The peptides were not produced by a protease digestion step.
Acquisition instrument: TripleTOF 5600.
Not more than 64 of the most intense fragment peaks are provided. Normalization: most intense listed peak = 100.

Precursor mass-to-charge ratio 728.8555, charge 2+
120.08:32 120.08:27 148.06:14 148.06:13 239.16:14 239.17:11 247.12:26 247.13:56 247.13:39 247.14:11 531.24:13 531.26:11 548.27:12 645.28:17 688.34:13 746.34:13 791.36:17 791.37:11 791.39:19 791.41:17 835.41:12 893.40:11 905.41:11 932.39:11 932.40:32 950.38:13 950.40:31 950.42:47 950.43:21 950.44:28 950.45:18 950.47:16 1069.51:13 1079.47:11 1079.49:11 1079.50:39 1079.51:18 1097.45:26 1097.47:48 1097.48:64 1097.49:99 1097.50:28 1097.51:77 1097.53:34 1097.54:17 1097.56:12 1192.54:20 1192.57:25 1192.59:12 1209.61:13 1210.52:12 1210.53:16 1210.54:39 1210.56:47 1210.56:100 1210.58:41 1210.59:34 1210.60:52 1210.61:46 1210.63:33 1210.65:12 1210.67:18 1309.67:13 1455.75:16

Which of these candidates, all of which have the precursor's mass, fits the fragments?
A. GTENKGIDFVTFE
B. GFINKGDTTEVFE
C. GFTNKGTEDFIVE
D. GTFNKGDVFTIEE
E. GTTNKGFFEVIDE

Candidate C. Ion types: b and y; matched: 3 for A, 2 for B, 7 for C, 3 for D and 2 for E.

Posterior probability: 99%
Interpreted peaks: imm(F) 120.08; y1+ 148.06; y2+ 247.13; b5-NH3+ 531.26; b7-H2O+ 688.34; b8+ 835.41; b9-H2O+ 932.40; b9+ 950.42; a10+ 1069.51; b10-H2O+ 1079.47; b10+ 1097.49; b11-H2O+ 1192.57; b11+ 1210.58; b12+ 1309.67